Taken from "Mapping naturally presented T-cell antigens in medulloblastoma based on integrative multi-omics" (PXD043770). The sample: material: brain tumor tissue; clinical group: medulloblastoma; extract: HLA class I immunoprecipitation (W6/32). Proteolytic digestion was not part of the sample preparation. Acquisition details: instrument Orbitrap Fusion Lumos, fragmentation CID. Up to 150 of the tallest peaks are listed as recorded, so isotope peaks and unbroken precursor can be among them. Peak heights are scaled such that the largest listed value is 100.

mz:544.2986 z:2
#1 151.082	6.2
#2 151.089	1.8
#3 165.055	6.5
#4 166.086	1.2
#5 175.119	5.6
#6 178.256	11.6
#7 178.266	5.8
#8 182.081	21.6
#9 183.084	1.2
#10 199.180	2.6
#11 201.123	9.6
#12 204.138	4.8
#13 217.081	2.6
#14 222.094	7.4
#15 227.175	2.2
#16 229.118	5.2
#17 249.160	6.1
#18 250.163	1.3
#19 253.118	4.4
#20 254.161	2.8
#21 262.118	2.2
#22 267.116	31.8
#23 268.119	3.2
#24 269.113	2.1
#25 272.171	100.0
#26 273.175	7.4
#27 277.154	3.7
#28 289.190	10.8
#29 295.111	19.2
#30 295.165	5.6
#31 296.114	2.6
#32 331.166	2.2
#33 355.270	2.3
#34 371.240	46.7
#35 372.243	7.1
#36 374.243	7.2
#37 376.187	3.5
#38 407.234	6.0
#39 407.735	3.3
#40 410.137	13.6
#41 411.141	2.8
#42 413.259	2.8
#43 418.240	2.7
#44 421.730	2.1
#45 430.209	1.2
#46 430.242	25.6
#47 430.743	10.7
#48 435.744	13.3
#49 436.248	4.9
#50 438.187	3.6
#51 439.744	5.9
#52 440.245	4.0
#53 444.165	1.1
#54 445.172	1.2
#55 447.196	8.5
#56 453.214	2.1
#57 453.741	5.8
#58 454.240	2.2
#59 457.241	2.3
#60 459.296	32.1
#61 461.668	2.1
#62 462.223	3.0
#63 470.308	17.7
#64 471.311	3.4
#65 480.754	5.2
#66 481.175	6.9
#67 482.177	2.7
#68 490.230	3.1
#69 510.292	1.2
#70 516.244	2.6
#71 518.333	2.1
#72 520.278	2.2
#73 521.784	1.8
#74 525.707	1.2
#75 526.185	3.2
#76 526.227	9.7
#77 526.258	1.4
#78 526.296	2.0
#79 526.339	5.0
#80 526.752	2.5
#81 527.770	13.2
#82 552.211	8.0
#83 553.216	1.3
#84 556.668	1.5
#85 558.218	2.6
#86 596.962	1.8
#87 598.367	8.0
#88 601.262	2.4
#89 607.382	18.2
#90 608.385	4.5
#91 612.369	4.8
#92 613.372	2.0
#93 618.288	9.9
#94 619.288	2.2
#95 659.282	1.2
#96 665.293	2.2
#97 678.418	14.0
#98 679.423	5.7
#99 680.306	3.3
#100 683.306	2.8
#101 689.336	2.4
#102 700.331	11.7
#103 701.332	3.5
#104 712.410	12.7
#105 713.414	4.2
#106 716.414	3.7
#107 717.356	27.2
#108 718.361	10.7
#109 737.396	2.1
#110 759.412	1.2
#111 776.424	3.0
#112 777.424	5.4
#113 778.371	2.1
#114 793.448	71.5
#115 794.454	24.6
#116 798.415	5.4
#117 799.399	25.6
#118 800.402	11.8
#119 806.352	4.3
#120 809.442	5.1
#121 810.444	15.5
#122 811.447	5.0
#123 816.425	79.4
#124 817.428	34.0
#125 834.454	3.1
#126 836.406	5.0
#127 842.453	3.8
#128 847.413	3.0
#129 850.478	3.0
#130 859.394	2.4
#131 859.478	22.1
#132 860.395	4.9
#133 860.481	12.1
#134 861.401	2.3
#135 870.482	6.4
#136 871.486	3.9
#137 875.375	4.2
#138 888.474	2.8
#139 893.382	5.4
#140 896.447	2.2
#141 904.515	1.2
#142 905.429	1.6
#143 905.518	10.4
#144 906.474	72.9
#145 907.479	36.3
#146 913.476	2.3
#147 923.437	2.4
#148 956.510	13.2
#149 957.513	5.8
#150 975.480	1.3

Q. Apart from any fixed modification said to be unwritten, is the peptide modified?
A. None to report.

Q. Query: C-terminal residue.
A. The residue is arginine (R).

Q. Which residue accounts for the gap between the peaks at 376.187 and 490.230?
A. They sit 114.043 apart, and that matches asparagine (N) (residue mass 114.043).

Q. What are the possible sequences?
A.
1. DIFNQVVPR (almost certain, 99%)

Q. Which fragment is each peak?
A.
y1	175.119
a2	201.123
b2	229.118
y2-H2O	254.161
internal FN	262.118
y2	272.171
y2 M+1	273.175
y3	371.240
y3 M+1	372.243
b3	376.187
y7-NH3 2+	421.730
y7 2+	430.242
y7 2+ M+1	430.743
y4	470.308
y4 M+1	471.311
b4	490.230
y5	598.367
b5-NH3	601.262
b5	618.288
b5 M+1	619.288
b6-NH3	700.331
b6-NH3 M+1	701.332
y6	712.410
y6 M+1	713.414
b6	717.356
b6 M+1	718.361
b7-H2O	798.415
b7-NH3	799.399
b7-NH3 M+1	800.402
b7	816.425
b7 M+1	817.428
y7-NH3	842.453
y7	859.478
y7 M+1	860.481
b8-NH3	896.447
b8	913.476
Likely co-fragmented peptide: MYDAAKLLY, 2+, precursor 544.28. Ions: y1 182.081, b2 295.111, y2 295.165, b3 410.137, b4 481.175, b5 552.211, y5 607.382, y6 678.418, b6 680.306, y7 793.448, b8 906.474, y8 956.510